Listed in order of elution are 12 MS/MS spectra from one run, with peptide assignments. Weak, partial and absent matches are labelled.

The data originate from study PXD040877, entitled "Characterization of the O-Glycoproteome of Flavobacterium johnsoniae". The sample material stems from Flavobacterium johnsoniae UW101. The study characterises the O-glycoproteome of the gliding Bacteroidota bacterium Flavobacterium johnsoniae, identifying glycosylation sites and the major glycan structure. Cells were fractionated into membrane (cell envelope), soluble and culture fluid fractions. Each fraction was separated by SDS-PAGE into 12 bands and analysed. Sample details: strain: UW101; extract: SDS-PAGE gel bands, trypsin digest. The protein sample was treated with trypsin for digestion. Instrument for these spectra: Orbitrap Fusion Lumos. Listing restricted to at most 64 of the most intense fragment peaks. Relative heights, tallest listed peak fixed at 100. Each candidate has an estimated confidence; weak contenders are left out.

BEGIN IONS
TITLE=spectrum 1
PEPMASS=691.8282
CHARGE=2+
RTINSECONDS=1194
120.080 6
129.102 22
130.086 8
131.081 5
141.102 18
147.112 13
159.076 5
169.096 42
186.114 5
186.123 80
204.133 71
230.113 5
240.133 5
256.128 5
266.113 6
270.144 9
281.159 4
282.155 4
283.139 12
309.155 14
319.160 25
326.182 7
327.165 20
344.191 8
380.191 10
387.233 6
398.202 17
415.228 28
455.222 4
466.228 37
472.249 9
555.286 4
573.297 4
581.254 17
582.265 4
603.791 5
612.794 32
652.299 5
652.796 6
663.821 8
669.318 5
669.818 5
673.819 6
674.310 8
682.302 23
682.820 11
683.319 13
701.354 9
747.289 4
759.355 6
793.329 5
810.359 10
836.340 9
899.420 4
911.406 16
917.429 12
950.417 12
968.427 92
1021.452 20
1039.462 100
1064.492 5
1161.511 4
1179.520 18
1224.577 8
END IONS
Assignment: GTK(cam)AGTQTDFDGK
ID confidence: high, 90%
Chemical formula: C57H91N17O23
Share of listed intensity explained: 80%
Peak annotations: 1039.462 is y10, 968.427 is y9, 186.123 is y2-H2O, 204.133 is y2, 466.228 is y4, 612.794 is y11^2, 415.228 is b4, 319.160 is y3, 682.302 is y6, 129.102 is y1-H2O, 1021.452 is y10-H2O, 327.165 is b3-NH3, 1179.520 is b11, 581.254 is y5, 398.202 is b4-NH3, 911.406 is y8, 147.112 is y1, 683.319 is p-NH3^2, 950.417 is y9-H2O, 917.429 is b9, 682.820 is p-H2O^2, 810.359 is y7, 701.354 is b7, 472.249 is b5, 344.191 is b3, 130.086 is y1-NH3, 1224.577 is y11, 326.182 is b3-H2O, 387.233 is a4, 120.080 is F immonium, 793.329 is y7-NH3, 1064.492 is b10, 603.791 is y11-H2O^2, 230.113 is internal-TQ, 131.081 is a2, 159.076 is b2, 899.420 is b9-H2O, 455.222 is b5-NH3, 1161.511 is b11-H2O, 573.297 is b6, 555.286 is b6-H2O

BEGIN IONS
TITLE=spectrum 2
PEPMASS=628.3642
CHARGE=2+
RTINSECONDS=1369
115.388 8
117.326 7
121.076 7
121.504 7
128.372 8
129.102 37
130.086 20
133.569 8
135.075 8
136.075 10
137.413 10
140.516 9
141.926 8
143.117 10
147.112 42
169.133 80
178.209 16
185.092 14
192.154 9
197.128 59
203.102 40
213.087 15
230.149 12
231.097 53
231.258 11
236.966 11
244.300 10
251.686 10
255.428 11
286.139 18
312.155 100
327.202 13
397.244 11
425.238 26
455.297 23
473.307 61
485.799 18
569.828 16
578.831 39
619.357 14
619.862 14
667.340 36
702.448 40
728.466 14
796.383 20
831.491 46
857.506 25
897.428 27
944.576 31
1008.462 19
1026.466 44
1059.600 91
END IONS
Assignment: (+26)-VADLETKPTKK
ID confidence: low, 40%
Peak annotations: 312.155 is b3, 1059.600 is y9, 169.133 is a2, 473.307 is y4, 197.128 is b2, 231.097 is internal-ET, 831.491 is y7, 147.112 is y1, 203.102 is internal-ET-CO, 702.448 is y6, 129.102 is y1-H2O, 944.576 is y8, 425.238 is b4, 455.297 is y4-H2O, 130.086 is y1-NH3, 213.087 is internal-ET-H2O, 619.862 is p-H2O^2+i, 619.357 is p-H2O^2, 327.202 is internal-TKP, 230.149 is internal-TK, 397.244 is a4

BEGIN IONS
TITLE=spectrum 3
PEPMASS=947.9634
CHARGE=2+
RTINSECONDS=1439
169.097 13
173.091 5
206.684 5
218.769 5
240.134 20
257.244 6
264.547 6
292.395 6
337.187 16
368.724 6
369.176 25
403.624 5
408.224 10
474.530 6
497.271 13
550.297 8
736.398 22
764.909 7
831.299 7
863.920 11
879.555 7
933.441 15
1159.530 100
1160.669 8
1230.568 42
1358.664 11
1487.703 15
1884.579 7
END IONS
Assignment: (+26)-AAPAAEKAPEAAAETSNGGR
ID confidence: very low, 35%
Peak annotations: 1159.530 is y12, 1230.568 is y13, 369.176 is internal-PAAE, 736.398 is b8, 240.134 is internal-APA, 337.187 is b4, 933.441 is y10, 1487.703 is y15, 169.097 is b2, 497.271 is internal-PAAEK, 1358.664 is y14, 863.920 is y18^2, 408.224 is b5

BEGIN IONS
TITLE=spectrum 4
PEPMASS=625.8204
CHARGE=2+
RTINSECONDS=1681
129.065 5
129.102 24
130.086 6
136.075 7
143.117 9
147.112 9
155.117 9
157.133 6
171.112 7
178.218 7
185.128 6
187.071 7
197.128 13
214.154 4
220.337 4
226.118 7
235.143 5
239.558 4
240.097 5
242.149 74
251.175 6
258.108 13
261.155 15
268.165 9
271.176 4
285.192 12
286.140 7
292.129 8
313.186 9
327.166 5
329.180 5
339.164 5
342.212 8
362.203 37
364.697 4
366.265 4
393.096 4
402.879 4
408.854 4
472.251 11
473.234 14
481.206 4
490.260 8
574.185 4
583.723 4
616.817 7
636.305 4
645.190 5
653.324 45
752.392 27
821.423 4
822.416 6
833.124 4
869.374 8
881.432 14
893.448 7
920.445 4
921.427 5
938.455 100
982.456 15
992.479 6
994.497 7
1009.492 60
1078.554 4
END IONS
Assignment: AGLAGEVYQTNK
ID confidence: very high, 99%
Chemical formula: C54H87N15O19
Share of listed intensity explained: 75%
Peak annotations: 938.455 is y8, 242.149 is b3, 1009.492 is y9, 653.324 is y5, 362.203 is y3, 752.392 is y6, 129.102 is y1-H2O, 261.155 is y2, 473.234 is y4-NH3, 881.432 is y7, 258.108 is internal-AGE, 285.192 is a4, 472.251 is y4-H2O, 313.186 is b4, 143.117 is internal-GL-CO, 147.112 is y1, 490.260 is y4, 292.129 is internal-YQ, 616.817 is p-H2O^2, 187.071 is internal-GE, 286.140 is internal-GEV, 171.112 is internal-GL, 136.075 is Y immonium, 157.133 is internal-LA-CO, 130.086 is y1-NH3, 185.128 is internal-LA, 921.427 is y8-NH3, 240.097 is internal-AGE-H2O, 129.065 is b2, 920.445 is y8-H2O, 214.154 is a3

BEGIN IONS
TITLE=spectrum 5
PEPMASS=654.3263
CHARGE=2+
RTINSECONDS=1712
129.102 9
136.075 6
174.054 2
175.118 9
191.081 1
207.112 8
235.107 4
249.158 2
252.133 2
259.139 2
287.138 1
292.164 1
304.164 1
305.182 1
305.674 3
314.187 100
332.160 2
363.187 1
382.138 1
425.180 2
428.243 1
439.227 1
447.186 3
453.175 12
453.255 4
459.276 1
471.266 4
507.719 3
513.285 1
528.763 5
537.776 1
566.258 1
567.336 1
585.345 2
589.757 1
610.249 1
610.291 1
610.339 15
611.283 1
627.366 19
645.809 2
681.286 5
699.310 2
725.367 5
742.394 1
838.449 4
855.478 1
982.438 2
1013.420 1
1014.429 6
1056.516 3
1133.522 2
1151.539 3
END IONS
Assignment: AYW(diox)LDPAQRR
ID confidence: high, 90%
Chemical formula: C58H86N18O17
Share of listed intensity explained: 81%
Peak annotations: 314.187 is y5^2, 627.366 is y5, 610.339 is y5-NH3, 453.175 is b3, 175.118 is y1, 207.112 is a2, 136.075 is Y immonium, 528.763 is y8-NH3^2, 725.367 is y6-NH3, 681.286 is b5, 453.255 is internal-PAQR, 838.449 is y7-NH3, 235.107 is b2, 447.186 is internal-W(diox)LD, 305.674 is y5-NH3^2, 1056.516 is y8-NH3, 425.180 is a3, 645.809 is p-NH3^2, 332.160 is internal-W(diox)L, 304.164 is internal-W(diox)L-CO, 566.258 is b4, 610.291 is y9-NH3^2, 428.243 is y7^2, 459.276 is y3, 513.285 is y4-NH3, 363.187 is y6-NH3^2, 742.394 is y6, 382.138 is internal-YW(diox), 610.249 is internal-YW(diox)LD, 855.478 is y7

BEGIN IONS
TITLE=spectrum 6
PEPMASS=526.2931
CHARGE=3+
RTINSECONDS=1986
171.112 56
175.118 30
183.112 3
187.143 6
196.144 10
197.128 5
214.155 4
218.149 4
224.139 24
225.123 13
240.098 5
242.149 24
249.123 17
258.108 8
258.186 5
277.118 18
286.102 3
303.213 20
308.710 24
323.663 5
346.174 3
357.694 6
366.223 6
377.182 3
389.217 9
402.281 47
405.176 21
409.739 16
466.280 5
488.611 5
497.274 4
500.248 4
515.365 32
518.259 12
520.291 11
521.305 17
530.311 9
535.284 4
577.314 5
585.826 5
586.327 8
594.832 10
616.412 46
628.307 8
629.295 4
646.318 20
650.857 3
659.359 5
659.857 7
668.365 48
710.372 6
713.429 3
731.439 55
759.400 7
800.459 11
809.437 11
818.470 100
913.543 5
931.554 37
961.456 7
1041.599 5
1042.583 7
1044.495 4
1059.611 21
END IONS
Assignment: (ac)-AKFEQLSDTLVKR
ID confidence: high, 90%
Chemical formula: C70H117N19O22
Share of listed intensity explained: 85%
Peak annotations: 818.470 is y7, 731.439 is y6, 668.365 is y11^2, 402.281 is y3, 616.412 is y5, 931.554 is y8, 515.365 is y4, 175.118 is y1, 308.710 is y5^2, 224.139 is b2-H2O, 242.149 is b2, 405.176 is internal-FEQ, 1059.611 is y9, 303.213 is y2, 646.318 is b5, 277.118 is internal-FE, 521.305 is y9-H2O^2, 249.123 is internal-FE-CO, 409.739 is y7^2, 225.123 is b2-NH3, 518.259 is b4, 800.459 is y7-H2O, 520.291 is p-H2O^3, 594.832 is y10^2, 389.217 is b3, 530.311 is y9^2, 258.108 is internal-EQ, 628.307 is b5-H2O, 961.456 is b8, 659.857 is y11-NH3^2, 759.400 is b6, 1042.583 is y9-NH3, 366.223 is y6^2, 258.186 is y4^2, 659.359 is y11-H2O^2, 913.543 is y8-H2O, 488.611 is y12^3, 240.098 is internal-EQ-H2O, 323.663 is b5^2, 1041.599 is y9-H2O, 585.826 is y10-H2O^2, 466.280 is y8^2, 500.248 is b4-H2O, 214.155 is a2, 629.295 is b5-NH3, 1044.495 is b9-H2O, 713.429 is y6-H2O

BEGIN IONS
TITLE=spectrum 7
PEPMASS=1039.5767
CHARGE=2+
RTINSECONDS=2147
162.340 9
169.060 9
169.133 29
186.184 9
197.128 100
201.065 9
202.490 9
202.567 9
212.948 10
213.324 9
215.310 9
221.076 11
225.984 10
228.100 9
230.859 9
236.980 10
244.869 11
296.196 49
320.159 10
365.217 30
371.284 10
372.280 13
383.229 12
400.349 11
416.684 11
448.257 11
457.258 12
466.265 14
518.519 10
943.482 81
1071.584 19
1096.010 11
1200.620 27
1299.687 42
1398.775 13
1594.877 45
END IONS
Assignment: (+26)-VAVSTPVVVEKPAENTGGGIK
ID confidence: low, 40%
Peak annotations: 197.128 is b2, 943.482 is y10, 296.196 is b3, 1594.877 is y16, 1299.687 is y13, 365.217 is b4-H2O, 169.133 is a2, 1200.620 is y12, 1071.584 is y11, 466.265 is b5-H2O, 383.229 is b4

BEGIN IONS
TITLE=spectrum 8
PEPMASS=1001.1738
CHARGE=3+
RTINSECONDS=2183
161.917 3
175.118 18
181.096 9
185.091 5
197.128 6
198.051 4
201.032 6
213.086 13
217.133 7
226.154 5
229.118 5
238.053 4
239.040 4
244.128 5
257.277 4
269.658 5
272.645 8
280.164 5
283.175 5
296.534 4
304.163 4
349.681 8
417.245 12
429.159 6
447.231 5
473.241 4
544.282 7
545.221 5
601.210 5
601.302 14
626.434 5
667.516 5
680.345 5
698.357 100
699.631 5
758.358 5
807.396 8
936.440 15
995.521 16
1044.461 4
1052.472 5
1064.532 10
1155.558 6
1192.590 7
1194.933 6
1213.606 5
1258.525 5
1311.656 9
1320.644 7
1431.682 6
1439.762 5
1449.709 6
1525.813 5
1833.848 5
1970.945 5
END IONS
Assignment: VSLEERLNANANQLQQQKEQFDIER selected as M+1
ID confidence: high, 90%
Chemical formula: C126H206N40O45
Share of listed intensity explained: 27%
Peak annotations: 175.118 is y1, 995.521 is b9-NH3, 936.440 is y7, 417.245 is y3, 1064.532 is y8, 1311.656 is b12, 807.396 is y6, 1320.644 is y10, 1192.590 is y9, 1431.682 is y11-NH3, 1970.945 is y16-H2O, 1213.606 is y20-NH3^2, 304.163 is y2

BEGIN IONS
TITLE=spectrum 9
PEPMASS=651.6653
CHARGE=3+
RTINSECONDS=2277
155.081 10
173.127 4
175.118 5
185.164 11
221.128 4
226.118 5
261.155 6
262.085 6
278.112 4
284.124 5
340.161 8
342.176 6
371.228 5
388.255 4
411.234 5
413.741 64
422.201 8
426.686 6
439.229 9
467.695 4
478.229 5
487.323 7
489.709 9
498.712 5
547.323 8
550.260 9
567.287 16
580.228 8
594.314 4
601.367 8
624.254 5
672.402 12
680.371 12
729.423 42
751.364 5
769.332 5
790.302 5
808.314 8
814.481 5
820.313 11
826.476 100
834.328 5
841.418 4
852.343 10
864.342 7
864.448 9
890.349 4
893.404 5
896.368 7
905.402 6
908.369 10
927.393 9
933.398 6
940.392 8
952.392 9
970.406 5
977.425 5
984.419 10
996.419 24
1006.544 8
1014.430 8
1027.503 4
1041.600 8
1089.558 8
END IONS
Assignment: VTGTITDGTGSLPGANVQIK + an aluminium ion in place of three protons (+23.958 Da) (site open)
ID confidence: low, 40%
Peak annotations: 826.476 is y8, 413.741 is y8^2, 729.423 is y7, 996.419 is b11-H2O, 567.287 is internal-PGANVQ, 672.402 is y6, 155.081 is internal-PG, 927.393 is b10, 439.229 is internal-PGANV, 340.161 is internal-PGAN, 601.367 is y5, 1014.430 is b11, 487.323 is y4, 342.176 is internal-NVQ, 371.228 is y3-NH3, 769.332 is b8, 226.118 is internal-PGA, 388.255 is y3, 173.127 is a2

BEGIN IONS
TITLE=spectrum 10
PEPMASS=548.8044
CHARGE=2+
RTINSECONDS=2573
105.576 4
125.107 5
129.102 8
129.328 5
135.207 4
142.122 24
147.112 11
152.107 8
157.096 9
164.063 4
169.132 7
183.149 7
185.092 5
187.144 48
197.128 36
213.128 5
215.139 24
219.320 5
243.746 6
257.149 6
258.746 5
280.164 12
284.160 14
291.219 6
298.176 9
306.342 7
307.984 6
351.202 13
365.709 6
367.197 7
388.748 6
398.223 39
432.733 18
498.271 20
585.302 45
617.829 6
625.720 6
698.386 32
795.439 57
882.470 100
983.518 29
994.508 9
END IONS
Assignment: LTSPLSFGFK
ID confidence: very high, 99%
Chemical formula: C53H81N11O14
Share of listed intensity explained: 78%
Peak annotations: 882.470 is y8, 795.439 is y7, 187.144 is a2, 585.302 is y5, 398.223 is y7^2, 197.128 is b2-H2O, 698.386 is y6, 983.518 is y9, 215.139 is b2, 498.271 is y4, 432.733 is y8-H2O^2, 284.160 is b3-H2O, 351.202 is y3, 280.164 is internal-SPL-H2O, 147.112 is y1, 157.096 is internal-SP-CO, 298.176 is internal-SPL, 129.102 is y1-H2O, 185.092 is internal-SP

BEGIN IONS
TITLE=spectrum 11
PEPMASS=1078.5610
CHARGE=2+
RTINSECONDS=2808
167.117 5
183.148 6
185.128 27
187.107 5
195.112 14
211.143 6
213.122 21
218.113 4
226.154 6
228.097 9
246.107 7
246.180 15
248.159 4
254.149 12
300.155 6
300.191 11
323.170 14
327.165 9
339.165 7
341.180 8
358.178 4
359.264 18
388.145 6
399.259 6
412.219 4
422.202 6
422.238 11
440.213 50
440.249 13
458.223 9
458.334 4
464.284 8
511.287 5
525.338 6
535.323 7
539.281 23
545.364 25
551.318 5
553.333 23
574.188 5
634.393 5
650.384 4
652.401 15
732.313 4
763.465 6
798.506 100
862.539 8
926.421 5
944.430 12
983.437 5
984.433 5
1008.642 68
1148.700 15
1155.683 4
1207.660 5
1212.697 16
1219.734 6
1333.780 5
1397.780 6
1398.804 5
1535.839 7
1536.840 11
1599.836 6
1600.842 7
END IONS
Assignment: (ac)-AVSGTVSDNAGM(ox)PLPGVSVLVK
ID confidence: high, 90%
Chemical formula: C93H158N24O32S
Share of listed intensity explained: 82%
Peak annotations: 798.506 is y8, 1008.642 is y10, 440.213 is b5-H2O, 185.128 is a2, 545.364 is y5, 553.333 is internal-PGVSVL, 539.281 is b6-H2O, 213.122 is b2, 359.264 is y3, 1212.697 is y12, 1148.700 is y12-CH4SO, 246.180 is y2, 195.112 is b2-H2O, 440.249 is internal-PGVSV, 944.430 is b10, 254.149 is internal-PGV, 1536.840 is y16-CH4SO+i, 300.191 is internal-SVL, 228.097 is internal-SGT-H2O, 458.223 is b5, 464.284 is internal-PLPGV, 341.180 is internal-PGVS, 339.165 is b4-H2O, 246.107 is internal-SGT, 1600.842 is y16+i, 1535.839 is y16-CH4SO, 399.259 is internal-VSVL, 388.145 is internal-SDNA, 1599.836 is y16, 1219.734 is y13-CH4SO, 183.148 is internal-PL-CO, 211.143 is internal-PL, 1397.780 is y14, 300.155 is b3, 984.433 is b11-NH3, 926.421 is b10-H2O, 983.437 is b11-H2O, 187.107 is internal-VS, 551.318 is internal-PLPGVS, 1333.780 is y14-CH4SO, 358.178 is internal-M(ox)PL, 458.334 is y4, 1155.683 is y11

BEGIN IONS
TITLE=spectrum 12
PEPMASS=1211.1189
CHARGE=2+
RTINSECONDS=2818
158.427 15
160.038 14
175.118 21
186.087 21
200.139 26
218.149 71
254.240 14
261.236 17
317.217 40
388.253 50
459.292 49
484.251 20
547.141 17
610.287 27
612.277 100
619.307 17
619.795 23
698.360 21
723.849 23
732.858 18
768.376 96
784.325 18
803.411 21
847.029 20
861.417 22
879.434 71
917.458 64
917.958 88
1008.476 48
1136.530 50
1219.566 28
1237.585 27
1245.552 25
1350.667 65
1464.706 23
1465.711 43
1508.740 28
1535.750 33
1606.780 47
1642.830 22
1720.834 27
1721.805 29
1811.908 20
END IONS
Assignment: no reliable match